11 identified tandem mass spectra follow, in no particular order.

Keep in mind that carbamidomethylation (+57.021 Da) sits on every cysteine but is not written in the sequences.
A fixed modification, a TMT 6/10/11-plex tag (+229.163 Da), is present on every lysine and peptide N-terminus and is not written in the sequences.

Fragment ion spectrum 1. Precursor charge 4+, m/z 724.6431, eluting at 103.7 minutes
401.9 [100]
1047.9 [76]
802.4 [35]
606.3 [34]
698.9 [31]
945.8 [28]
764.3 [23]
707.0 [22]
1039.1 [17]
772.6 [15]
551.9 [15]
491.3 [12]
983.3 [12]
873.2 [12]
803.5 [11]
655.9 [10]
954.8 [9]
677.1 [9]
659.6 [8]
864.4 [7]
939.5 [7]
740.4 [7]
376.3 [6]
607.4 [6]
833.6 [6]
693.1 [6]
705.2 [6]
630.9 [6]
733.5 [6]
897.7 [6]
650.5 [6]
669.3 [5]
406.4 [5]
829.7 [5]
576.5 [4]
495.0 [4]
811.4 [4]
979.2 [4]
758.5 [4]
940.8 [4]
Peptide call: INVLAAQYQSLLNSYGEPVDDK
Confidence in the match: near certain
Molecular formula: C124[13C]8H209N29[15N]2O41 | Monoisotopic mass: 2894.5431 Da | Matched intensity: 72% | Backbone bonds with an ion: 17 of 21 | Residues the ladder does not order: I1-L4, S10-L11
Peak identities:
y5(2+) 401.9
b17(2+) 1047.9
y5 802.4
y3 606.3
b11-18(2+) 707.0
b12(2+) 772.6
b8(2+) 551.9
y2 491.3
b16(2+) 983.3
b14(2+) 873.2
y5+i 803.5
b15(2+) 954.8
y10(2+) 677.1
b7 939.5
b5 740.4
y1 376.3
y3+i 607.4
y13(2+) 833.6
y4 705.2
y11(2+) 733.5
b4 669.3
b13(2+) 829.7
b6 811.4
y15(2+) 979.2

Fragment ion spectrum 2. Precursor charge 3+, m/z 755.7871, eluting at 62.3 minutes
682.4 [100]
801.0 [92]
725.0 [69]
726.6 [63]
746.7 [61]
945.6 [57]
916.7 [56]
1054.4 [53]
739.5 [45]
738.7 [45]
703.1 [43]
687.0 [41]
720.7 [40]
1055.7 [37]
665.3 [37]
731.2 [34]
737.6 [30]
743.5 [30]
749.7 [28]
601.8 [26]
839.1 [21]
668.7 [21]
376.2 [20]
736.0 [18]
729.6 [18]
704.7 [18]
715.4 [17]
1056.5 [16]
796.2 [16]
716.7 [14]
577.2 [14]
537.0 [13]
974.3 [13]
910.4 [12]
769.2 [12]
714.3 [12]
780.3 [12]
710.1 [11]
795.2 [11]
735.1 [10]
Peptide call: KKEEGIIDSSDK
Confidence in the match: near certain
Molecular formula: C88[13C]16H177N19[15N]4O31 | Monoisotopic mass: 2264.3399 Da | Matched intensity: 34% | Backbone bonds with an ion: 5 of 11 | Residues the ladder does not order: K1-E4, G5-I6, S9-D11
Peak identities:
b8(2+) 801.0
b11(2+) 945.6
a2 916.7
b6(2+) 687.0
b3-18 1055.7
y4 665.3
b7(2+) 743.5
p-18(3+) 749.7
b4(2+) 601.8
y1 376.2
y5 780.3

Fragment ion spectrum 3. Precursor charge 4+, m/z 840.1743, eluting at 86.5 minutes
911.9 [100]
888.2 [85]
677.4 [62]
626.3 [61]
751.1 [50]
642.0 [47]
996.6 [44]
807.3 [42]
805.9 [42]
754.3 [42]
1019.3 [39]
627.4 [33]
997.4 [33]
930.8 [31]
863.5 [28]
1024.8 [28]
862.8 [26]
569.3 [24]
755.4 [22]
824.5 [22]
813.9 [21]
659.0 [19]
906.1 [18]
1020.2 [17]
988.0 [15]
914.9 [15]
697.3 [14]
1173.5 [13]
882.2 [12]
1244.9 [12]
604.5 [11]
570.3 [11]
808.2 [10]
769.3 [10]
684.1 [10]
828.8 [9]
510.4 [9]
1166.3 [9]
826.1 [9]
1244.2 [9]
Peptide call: MDHFEGPPPNYVNTYPTDLSVGAGPAILR
Confidence in the match: very likely
Molecular formula: C149[13C]4H230N37[15N]O45S | Monoisotopic mass: 3356.6703 Da | Matched intensity: 31% | Backbone bonds with an ion: 7 of 28 | Residues the ladder does not order: M1-V12, N13-T14, P16-V21, P25-R29
Peak identities:
y6 626.3
b15(2+) 996.6
b12(2+) 807.3
y8 754.3
y6+i 627.4
y5 569.3
y8+i 755.4
b14-18(2+) 906.1
b14(2+) 914.9
y7 697.3
y5+i 570.3
y14(2+) 684.1
b20-18(2+) 1244.2

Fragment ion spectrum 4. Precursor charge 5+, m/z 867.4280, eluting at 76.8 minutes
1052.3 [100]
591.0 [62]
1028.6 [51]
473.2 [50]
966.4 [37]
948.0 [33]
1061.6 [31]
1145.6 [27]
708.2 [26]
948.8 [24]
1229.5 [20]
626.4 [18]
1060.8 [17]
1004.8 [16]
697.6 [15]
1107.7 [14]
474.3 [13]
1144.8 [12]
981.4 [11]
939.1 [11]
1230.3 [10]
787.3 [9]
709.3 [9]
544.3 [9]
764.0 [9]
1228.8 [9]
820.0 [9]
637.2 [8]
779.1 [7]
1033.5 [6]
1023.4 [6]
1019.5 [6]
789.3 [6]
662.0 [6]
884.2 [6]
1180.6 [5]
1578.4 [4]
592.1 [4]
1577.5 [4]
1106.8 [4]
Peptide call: AEPEKS(ph)EGAAEEQPEPAPAPEQEAAAPGPAAGGEAPK
Confidence in the match: very likely
Molecular formula: C175[13C]12H294N44[15N]3O68P | Monoisotopic mass: 4332.1044 Da | Matched intensity: 40% | Backbone bonds with an ion: 11 of 36 | Residues the ladder does not order: A1-E12, P14-E15, P16-A17, P18-A19, P20-E23, A26-A31, G32-E34, P36-K37
Peak identities:
b6(2+) or y11(2+) 591.0
y2 473.2
b13(2+) 948.0
b19(2+) 1229.5
y12(2+) 626.4
b16-98(2+) or b15(2+) 1060.8
y14(2+) 697.6
y2+i 474.3
b18-98(2+) or b17(2+) 1144.8
y18(2+) 939.1
y6 787.3
y3 544.3
y20(2+) 1023.4
y13(2+) 662.0
b12(2+) 884.2
y22(2+) 1106.8

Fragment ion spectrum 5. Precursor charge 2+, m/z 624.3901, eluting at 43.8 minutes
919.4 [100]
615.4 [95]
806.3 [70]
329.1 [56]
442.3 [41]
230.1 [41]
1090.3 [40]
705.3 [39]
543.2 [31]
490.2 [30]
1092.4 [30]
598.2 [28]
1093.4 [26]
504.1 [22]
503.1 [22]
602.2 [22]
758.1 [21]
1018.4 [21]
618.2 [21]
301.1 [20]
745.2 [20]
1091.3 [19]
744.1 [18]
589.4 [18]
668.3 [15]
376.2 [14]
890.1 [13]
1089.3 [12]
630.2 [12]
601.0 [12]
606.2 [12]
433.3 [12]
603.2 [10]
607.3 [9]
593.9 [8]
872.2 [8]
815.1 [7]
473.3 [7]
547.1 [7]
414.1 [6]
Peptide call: VITSQGGK
Confidence in the match: near certain
Molecular formula: C49[13C]8H100N12[15N]2O16 | Monoisotopic mass: 1246.7651 Da | Matched intensity: 55% | Backbone bonds with an ion: 7 of 7 | Residues the ladder does not order: none
Peak identities:
y7 919.4
p-18(2+) 615.4
y6 806.3
b1 329.1
b2 442.3
y5 705.3
b3 543.2
y3 490.2
y4 618.2
a1 301.1
y1 376.2
b4 630.2
y2 433.3
b7 872.2
y3-17 473.3
a2 414.1

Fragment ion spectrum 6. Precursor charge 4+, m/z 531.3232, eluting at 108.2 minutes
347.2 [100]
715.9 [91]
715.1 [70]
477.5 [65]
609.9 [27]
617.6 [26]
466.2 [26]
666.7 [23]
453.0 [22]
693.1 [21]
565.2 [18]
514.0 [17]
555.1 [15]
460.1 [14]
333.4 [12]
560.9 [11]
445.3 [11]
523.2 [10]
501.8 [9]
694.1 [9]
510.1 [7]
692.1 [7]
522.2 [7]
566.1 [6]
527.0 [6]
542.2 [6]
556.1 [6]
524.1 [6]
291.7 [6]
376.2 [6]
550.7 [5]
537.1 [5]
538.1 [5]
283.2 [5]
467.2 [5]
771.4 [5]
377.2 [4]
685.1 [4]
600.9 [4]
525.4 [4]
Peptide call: VHVQPVITDLVHGLLPR
Confidence in the match: near certain
Molecular formula: C95[13C]4H165N26[15N]O24 | Monoisotopic mass: 2121.2625 Da | Matched intensity: 83% | Backbone bonds with an ion: 9 of 16 | Residues the ladder does not order: V1-H2, P5-V6, L10-V11, G13-R17
Peak identities:
b4(2+) 347.2
b11(2+) 715.9
y13(2+) 715.1
y13(3+) 477.5
b9(2+) 609.9
y11(2+) or b15(3+) 617.6
b2 466.2
y12(2+) or b10(2+) 666.7
y8(2+) 453.0
b4 693.1
b3 565.2
y5 555.1
y10(2+) 560.9
b6(2+) 445.3
b12(3+) 523.2
b7(2+) or y9-17(2+) 501.8
b4+i 694.1
y9(2+) 510.1
y6 692.1
b3+i 566.1
y5+i 556.1
b2+i 467.2

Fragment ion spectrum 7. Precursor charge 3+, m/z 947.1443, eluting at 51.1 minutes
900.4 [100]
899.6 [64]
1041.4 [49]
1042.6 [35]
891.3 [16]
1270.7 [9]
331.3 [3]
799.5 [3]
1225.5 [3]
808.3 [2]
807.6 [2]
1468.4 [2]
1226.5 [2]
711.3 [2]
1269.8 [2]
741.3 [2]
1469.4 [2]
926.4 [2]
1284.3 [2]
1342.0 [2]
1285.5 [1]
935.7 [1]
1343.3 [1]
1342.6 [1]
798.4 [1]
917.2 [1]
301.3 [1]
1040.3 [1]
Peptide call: APISLSQDPSPPLNGSTTSCGPDRR
Confidence in the match: very likely
Molecular formula: C115[13C]4H196N35[15N]O42S | Monoisotopic mass: 2838.4133 Da | Matched intensity: 70% | Backbone bonds with an ion: 5 of 24 | Residues the ladder does not order: A1-S6, P9-S10, P11-D23
Peak identities:
y17(2+) 900.4
b8 1041.4
b8+i 1042.6
y17-17(2+) or y17-18(2+) 891.3
y2 331.3
y15-17(2+) 799.5
b10 1225.5
y15(2+) 808.3
b10+i 1226.5
b7 926.4
b6 798.4

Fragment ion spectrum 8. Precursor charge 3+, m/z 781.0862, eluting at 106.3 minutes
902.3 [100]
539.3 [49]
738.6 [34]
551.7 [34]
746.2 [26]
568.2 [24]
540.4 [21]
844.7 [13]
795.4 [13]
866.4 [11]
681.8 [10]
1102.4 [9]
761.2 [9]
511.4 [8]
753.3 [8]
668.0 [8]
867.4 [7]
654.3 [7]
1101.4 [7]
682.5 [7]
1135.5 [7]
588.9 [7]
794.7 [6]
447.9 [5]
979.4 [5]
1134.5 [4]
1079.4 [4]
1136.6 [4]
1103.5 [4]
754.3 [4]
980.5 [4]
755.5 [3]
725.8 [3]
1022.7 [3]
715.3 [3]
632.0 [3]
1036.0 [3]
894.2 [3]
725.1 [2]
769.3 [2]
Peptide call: TRYEDANPWLLVDPVAPR
Confidence in the match: near certain
Molecular formula: C104[13C]4H166N27[15N]O30 | Monoisotopic mass: 2340.2429 Da | Matched intensity: 57% | Backbone bonds with an ion: 8 of 17 | Residues the ladder does not order: T1-D5, A6-N7, P14-R18
Peak identities:
b13(2+) 902.3
y5 539.3
b10(2+) 738.6
b12(2+) 844.7
y8 866.4
b9(2+) 681.8
b4-18 761.2
y7 753.3
y8+i 867.4
y6 654.3
b8(2+) 588.9
y9 979.4
b7 1079.4
y7+i 754.3
y9+i 980.5
y11(2+) 632.0
b5 894.2

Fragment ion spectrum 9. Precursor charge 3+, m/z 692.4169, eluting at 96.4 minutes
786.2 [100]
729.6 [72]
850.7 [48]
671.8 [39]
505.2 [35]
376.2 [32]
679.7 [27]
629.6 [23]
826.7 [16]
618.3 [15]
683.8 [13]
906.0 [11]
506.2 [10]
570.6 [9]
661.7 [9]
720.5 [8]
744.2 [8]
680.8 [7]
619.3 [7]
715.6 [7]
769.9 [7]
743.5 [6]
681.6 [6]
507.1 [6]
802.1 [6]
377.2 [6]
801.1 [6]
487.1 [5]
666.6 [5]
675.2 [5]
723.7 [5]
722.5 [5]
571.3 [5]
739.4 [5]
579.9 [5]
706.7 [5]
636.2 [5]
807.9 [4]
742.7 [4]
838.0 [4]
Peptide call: LTGTLGSLSVVEAIEK
Confidence in the match: very likely
Molecular formula: C87[13C]8H165N19[15N]2O29 | Monoisotopic mass: 2074.2291 Da | Matched intensity: 59% | Backbone bonds with an ion: 5 of 15 | Residues the ladder does not order: L1-V10, E12-A13
Peak identities:
b14(2+) 786.2
b13(2+) 729.6
b15(2+) 850.7
y2 505.2
y1 376.2
b11(2+) 629.6
y3 618.3
y2+i 506.2
y3+i 619.3
y1+i 377.2
b10(2+) 579.9

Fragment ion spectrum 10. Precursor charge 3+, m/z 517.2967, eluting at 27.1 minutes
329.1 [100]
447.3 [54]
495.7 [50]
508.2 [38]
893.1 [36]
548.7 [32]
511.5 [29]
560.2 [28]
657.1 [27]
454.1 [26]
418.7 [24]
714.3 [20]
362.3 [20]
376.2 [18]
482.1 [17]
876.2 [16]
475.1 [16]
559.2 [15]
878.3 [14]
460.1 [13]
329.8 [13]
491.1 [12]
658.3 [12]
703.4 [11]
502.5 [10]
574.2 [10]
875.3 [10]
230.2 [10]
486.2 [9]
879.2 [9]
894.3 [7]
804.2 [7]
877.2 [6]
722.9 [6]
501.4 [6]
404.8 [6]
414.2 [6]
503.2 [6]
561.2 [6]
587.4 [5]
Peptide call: SHPGDLGPPSK
Confidence in the match: near certain
Molecular formula: C63[13C]8H114N16[15N]2O20 | Monoisotopic mass: 1548.8666 Da | Matched intensity: 68% | Backbone bonds with an ion: 6 of 10 | Residues the ladder does not order: S1-H2, P3-D5, P9-S10
Peak identities:
y4(2+) 329.1
b7(2+) 447.3
b8(2+) 495.7
b7 893.1
y9(2+) 548.7
p-18(3+) 511.5
y3 560.2
y4 657.1
b2 454.1
b6(2+) 418.7
y5 714.3
b5(2+) 362.3
y1 376.2
y8-18(2+) 491.1
y4+i 658.3
b7-18 875.3
b7+i 894.3
y6(2+) 414.2
y3+i 561.2

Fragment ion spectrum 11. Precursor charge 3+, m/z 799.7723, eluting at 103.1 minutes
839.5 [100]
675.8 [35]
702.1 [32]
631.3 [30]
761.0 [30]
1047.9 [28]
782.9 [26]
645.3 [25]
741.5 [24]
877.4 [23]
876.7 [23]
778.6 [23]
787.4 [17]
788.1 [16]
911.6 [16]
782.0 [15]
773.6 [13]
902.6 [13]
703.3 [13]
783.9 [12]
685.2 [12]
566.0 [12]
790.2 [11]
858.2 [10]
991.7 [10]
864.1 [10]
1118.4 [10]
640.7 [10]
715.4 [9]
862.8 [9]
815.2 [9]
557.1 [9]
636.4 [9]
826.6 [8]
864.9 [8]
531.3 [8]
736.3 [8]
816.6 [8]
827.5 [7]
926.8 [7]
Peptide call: TSPPPAIATTIAMTLGNDLQR
Confidence in the match: very likely
Molecular formula: C101[13C]4H178N27[15N]O33S | Monoisotopic mass: 2396.2936 Da | Matched intensity: 38% | Backbone bonds with an ion: 7 of 20 | Residues the ladder does not order: T1-I11, T14-L15, L19-R21
Peak identities:
b15-18(2+) 839.5
b12(2+) 675.8
y6 702.1
y5 645.3
b13(2+) 741.5
y6+i 703.3
b18(2+) 991.7
y10 1118.4
b11(2+) 640.7
y4 531.3

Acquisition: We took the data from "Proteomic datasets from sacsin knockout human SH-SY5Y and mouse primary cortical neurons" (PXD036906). Origin (species): Mus musculus. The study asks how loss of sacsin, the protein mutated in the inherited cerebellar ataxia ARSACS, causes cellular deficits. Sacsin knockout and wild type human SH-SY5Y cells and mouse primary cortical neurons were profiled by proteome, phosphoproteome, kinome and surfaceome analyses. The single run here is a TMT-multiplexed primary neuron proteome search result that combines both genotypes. Cleaved with trypsin. Frag. method: CID. Fragment m/z values are accurate only to about 0.5.